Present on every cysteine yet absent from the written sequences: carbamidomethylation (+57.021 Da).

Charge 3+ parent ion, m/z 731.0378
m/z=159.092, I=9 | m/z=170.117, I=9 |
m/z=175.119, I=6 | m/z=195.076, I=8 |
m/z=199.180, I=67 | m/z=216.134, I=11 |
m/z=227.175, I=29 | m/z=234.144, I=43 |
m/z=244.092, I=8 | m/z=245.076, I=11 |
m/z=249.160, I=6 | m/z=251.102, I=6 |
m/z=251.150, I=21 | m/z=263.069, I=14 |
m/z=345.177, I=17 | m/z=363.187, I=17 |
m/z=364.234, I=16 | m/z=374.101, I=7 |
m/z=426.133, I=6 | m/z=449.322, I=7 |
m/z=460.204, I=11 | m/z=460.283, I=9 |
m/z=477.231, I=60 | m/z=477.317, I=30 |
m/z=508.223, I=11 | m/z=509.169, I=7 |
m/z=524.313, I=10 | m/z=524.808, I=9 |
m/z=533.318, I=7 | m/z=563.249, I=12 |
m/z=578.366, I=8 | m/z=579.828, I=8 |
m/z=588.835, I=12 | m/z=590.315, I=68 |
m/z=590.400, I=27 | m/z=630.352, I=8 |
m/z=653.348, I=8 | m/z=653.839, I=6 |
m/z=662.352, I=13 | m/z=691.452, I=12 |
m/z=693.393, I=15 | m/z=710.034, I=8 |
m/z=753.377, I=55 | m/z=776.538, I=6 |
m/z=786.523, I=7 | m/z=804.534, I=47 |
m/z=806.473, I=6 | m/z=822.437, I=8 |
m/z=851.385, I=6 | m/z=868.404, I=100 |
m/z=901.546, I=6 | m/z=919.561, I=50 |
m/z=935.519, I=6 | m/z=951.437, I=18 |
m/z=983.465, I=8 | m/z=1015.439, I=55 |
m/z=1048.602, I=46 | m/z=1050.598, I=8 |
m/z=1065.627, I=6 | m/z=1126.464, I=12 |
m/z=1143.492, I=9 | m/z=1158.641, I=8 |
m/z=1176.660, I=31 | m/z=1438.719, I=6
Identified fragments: 199.180 [a2], 216.134 [y2-H2O], 227.175 [b2], 234.144 [y2], 244.092 [internal NE], 245.076 [internal DE], 251.150 [internal LH], 263.069 [internal M(+15.99)D], 345.177 [y3-H2O], 363.187 [y3], 364.234 [internal ILH], 426.133 [internal M(+15.99)DY], 449.322 [a4], 460.204 [y4-NH3], 460.283 [b7++], 477.231 [y4], 477.317 [b4], 508.223 [y8++], 524.808 [b8++], 563.249 [y9-H2O++], 578.366 [internal LHLK(+86.04)], 579.828 [b9-H2O++], 588.835 [b9++], 590.315 [y5], 590.400 [b5], 653.348 [b10-H2O++], 653.839 [b10-NH3++], 662.352 [b10++], 753.377 [y6], 776.538 [a6], 786.523 [b6-H2O], 804.534 [b6], 851.385 [y7-NH3], 868.404 [y7], 901.546 [b7-H2O], 919.561 [b7], 951.437 [y8-CH4SO], 1015.439 [y8], 1048.602 [b8], 1126.464 [y9-NH3], 1143.492 [y9], 1158.641 [b9-H2O], 1176.660 [b9], 1438.719 [b11]
Possible peptides: {"IILHLK(+86.04)DEQM(+15.99)DYLNESK": "90%"}
PTMs: hydroxyisobutyrylation on K6 and oxidation on M10
Monoisotopic mass: 2190.0878 Da
Mass error: +1.7 ppm
Intensity explained: 86%
Backbone bonds with an ion: 13 of 16
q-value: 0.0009
Precursor neutral mass: 2190.092 Da
Stretches of unproven order: L3-H4, S16-K17

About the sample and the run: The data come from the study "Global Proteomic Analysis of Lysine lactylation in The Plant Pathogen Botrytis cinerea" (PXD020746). Proteome-wide survey of lysine lactylation in the necrotrophic plant pathogen Botrytis cinerea. Mycelial proteins from a pooled set of cultures were digested, lactylated peptides were enriched with a pan anti-lactyllysine antibody and identified by LC-MS/MS; there is no comparison between conditions. Conditions of this sample: organism: Botrytis cinerea; strain: B05.10; material: mycelium; genotype: wild type; medium: YEPD; extract: anti-lactyllysine enriched tryptic peptides. For digestion, trypsin was used. Data were collected with HCD fragmentation on Q Exactive HF.